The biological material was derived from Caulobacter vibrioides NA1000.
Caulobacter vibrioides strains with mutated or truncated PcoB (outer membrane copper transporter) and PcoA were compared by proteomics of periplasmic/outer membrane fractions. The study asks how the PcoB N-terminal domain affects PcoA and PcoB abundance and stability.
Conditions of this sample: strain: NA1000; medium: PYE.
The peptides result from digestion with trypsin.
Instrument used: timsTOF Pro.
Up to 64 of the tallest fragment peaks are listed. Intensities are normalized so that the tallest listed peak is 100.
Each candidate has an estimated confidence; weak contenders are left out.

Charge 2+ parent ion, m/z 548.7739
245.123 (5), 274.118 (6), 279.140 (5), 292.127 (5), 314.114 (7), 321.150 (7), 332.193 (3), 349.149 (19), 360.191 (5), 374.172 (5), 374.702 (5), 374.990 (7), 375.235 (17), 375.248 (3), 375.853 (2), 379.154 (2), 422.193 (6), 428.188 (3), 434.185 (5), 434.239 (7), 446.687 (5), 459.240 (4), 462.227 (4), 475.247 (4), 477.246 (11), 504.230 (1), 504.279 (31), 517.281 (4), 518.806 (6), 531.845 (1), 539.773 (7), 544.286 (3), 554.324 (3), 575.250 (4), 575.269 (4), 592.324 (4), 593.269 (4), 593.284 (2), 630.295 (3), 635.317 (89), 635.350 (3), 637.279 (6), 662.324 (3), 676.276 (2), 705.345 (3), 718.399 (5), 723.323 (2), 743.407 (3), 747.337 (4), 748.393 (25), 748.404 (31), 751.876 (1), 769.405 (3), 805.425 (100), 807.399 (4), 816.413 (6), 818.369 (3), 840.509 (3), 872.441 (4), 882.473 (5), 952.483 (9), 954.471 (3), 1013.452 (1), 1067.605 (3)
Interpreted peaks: 375.235 is y3; 504.279 is y4; 635.317 is y5; 748.404 is y6; 374.702 is y6++; 805.425 is y7; 952.483 is y8; 292.127 is b3; 349.149 is b4; 462.227 is b5; 593.269 is b6; 245.123 is y2-NH3; 274.118 is b3-H2O; 575.269 is b6-H2O; 434.239 is a5; 539.773 is precursor-H2O++; 374.172 is internal-LME
Proposed peptide: SGFGLMEISR (confidence 0.99)
Mods: none; Chemical formula: C47H77N13O15S; Species: Caulobacter vibrioides; Precursor neutral mass: 1095.533 Da; Peptide ends: one end was not made by the enzyme; Order not shown by the fragments: S1-G2, I8-R10